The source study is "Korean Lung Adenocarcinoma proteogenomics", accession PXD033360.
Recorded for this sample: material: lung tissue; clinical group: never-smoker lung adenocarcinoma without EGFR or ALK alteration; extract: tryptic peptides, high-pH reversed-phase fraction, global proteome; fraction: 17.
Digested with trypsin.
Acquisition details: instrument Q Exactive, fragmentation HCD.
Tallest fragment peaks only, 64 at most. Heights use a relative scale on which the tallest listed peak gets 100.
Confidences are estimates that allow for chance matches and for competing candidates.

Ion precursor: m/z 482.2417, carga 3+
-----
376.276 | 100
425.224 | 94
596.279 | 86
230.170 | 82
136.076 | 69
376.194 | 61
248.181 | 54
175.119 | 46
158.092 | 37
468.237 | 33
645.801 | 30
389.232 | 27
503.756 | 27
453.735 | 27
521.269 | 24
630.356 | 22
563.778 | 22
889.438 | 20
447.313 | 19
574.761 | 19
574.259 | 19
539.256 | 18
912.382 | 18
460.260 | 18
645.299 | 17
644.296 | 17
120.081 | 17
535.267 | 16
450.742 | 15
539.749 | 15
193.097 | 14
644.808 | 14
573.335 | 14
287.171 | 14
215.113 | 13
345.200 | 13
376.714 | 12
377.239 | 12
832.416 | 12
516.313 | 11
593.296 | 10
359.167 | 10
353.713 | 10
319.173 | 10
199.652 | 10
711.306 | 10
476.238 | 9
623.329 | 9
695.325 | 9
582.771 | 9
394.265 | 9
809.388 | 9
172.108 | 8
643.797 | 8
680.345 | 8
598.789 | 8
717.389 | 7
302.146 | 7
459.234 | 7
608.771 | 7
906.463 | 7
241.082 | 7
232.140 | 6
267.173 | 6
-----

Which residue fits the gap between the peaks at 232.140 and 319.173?
The distance between the peaks is 87.033, which fits the residue mass of serine (S), 87.032.

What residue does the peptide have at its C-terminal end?
Arginine, i.e. R.

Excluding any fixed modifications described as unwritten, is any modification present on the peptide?
Yes. Mods: a TMT 6/10/11-plex tag on the N-terminus.

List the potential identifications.
(tmt)-FRGGSDGYGSGR, 0.99

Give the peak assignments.
F immonium = 120.081, Y immonium = 136.076, y1-NH3 = 158.092, y1 = 175.119, y2-NH3 = 215.113, whole tag = 230.170, y2 = 232.140, b2 2+ = 267.173, b3-NH3 2+ = 287.171, y3-NH3 = 302.146, y3 = 319.173, y4-NH3 = 359.167, y4 = 376.194, b1 = 377.239, b6 2+ = 425.224, b7 2+ = 453.735, parent-H2O 3+ = 476.238, b2-NH3 = 516.313, b8 2+ = 535.267, y5 = 539.256, b9 2+ = 563.778, b3-NH3 = 573.335, y6 = 596.279, b4-NH3 = 630.356, y7 = 711.306, b5-NH3 = 717.389, b6-NH3 = 832.416, b7-NH3 = 889.438, b7 = 906.463, y10 = 912.382

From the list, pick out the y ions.
y1, y2, y3, y4, y5, y6, y7 and y10.

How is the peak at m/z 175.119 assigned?
Peak m/z 175.119 -> y1: the last residue (R), charge 1+.